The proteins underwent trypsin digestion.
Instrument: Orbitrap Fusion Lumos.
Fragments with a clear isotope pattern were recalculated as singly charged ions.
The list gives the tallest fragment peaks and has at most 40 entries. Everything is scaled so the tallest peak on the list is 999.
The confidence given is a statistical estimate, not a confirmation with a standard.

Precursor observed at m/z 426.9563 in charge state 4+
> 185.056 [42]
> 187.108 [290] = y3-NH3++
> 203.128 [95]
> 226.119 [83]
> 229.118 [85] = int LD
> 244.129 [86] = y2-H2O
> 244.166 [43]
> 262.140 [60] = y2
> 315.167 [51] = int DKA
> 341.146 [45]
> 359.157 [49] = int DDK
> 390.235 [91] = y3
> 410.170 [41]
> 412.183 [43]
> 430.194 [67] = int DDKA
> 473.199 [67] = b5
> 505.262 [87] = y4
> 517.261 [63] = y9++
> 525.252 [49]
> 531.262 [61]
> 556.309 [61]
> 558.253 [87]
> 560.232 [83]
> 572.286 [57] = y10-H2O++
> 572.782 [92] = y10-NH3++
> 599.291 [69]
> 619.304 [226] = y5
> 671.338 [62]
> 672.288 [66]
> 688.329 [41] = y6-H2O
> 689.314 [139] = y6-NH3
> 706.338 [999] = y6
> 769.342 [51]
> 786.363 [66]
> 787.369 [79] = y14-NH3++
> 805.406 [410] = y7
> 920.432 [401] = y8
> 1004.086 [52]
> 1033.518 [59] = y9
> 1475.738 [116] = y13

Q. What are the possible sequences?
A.
- GGDDKAQLDVSNDKDK, probability 0.99

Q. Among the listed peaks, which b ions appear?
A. b5.